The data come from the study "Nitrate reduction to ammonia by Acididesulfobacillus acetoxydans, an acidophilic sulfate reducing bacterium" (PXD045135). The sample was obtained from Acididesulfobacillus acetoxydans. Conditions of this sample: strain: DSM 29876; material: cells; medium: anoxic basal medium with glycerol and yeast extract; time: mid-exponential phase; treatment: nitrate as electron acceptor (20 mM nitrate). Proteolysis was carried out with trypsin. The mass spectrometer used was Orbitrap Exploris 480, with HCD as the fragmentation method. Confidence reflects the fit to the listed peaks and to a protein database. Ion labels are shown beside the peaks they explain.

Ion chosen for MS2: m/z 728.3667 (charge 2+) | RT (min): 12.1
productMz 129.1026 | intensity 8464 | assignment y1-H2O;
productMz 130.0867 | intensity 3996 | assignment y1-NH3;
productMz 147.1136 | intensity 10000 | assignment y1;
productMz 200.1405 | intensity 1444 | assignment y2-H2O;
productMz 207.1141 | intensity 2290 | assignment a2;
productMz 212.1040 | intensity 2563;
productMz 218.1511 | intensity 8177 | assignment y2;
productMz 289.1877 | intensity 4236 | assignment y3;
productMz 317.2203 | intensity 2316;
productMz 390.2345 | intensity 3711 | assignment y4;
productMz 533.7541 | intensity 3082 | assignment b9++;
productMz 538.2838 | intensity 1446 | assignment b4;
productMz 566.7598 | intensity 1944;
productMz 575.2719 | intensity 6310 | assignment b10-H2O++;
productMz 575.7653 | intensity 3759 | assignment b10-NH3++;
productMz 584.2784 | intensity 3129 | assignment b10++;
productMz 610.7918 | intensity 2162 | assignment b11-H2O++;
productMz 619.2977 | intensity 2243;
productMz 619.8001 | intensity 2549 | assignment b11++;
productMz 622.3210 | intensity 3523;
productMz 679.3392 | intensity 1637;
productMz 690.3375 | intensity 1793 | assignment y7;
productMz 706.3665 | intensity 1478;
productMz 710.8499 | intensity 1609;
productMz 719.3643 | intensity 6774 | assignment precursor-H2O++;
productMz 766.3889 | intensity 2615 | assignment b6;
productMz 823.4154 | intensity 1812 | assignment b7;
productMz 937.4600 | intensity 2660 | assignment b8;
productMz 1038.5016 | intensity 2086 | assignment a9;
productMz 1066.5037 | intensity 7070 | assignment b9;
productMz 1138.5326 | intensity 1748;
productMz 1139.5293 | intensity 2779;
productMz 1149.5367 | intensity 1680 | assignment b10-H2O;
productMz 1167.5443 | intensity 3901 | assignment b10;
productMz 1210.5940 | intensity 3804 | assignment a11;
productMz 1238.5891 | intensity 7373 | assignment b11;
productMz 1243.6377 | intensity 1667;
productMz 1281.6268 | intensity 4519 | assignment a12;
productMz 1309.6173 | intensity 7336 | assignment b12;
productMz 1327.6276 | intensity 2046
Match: AYFREVGNETAAK, very strong, 99%
Elemental formula: C64H98N18O21; Theoretical neutral mass: 1454.7154 Da; Mass error: +2.4 ppm; Backbone bonds with an ion: 8 of 12; Observed mass: 1454.719 Da; Residues whose order the peaks leave open: A1-R4, E5-V6